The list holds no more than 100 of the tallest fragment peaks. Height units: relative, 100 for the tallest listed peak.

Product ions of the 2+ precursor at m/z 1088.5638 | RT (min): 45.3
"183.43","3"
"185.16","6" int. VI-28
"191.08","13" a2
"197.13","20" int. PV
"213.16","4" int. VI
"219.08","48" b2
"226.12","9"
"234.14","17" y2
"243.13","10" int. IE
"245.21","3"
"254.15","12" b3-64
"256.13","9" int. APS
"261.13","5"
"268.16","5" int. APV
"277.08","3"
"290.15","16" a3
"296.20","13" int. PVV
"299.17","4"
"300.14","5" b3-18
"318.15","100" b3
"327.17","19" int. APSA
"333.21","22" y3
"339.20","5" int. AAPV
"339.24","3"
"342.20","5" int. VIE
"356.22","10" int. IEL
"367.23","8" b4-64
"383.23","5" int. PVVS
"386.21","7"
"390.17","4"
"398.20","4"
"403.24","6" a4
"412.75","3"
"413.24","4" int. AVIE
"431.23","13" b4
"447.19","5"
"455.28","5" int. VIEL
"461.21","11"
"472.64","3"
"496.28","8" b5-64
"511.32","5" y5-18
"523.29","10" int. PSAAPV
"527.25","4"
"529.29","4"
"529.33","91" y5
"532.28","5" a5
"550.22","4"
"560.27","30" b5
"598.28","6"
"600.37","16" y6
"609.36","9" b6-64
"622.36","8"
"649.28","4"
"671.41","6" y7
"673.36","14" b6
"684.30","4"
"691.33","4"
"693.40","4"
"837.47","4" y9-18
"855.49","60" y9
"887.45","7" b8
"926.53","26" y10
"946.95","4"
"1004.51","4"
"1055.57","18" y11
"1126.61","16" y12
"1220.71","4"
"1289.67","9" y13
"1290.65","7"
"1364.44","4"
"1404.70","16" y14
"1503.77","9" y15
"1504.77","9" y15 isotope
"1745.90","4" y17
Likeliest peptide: M[Oxidation]AVIELVDYAEAPSAAPVVSK
How sure: confident, 99%
Calculated mass: 2175.1133 Da
Error: -0.1 ppm
Intensity explained: 85%
Cleavages seen: 16 of 20
Protein: Large ribosomal subunit protein bL17 (rplQ, Q8KAJ9)
Position in protein: 110-130
Taxon: Chlorobaculum tepidum
Neutral mass: 2175.113 Da

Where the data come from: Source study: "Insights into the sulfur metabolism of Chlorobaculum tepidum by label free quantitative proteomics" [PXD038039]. The sample is from Chlorobaculum tepidum TLS. Recorded for this sample: material: extracellular sulfur globules; time: 20 hours post incubation. The digest was prepared with trypsin. Fragmentation mode: HCD.